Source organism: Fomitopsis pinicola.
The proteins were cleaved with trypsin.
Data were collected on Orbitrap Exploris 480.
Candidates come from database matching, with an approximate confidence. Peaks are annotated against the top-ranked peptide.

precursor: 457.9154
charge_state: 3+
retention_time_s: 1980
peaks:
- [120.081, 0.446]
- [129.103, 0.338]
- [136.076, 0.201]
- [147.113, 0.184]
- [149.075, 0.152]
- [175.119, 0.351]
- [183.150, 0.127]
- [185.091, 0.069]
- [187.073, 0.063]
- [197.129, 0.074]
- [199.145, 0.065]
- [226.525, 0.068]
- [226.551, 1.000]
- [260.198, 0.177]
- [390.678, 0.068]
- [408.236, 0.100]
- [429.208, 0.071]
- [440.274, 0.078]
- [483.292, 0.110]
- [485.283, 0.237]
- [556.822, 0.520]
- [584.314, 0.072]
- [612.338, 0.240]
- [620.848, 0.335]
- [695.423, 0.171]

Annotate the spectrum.
y1 +R (175.119), y4 +PVN (485.283), y6 +PI (695.423), y8++ +NR (483.292), y9++ +F (556.822), y10++ +Q (620.848), y10-NH3++ (612.338), internal PV (197.129), immonium F (120.081)

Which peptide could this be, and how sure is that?
- MQFNRPIPVNR 0.99

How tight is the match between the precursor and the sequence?
m/z (calc) = 457.9153; error = +0.2 ppm.

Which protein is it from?
Proteasome subunit alpha type (DAEQUDRAFT_742691, A0A165U9K5, Daedalea quercina), residues 97 to 107; it is shared, with other genes numbering 1.

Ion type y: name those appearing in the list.
y1, y4, y6, y8, y9 and y10.

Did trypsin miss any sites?
Missed sites: 0.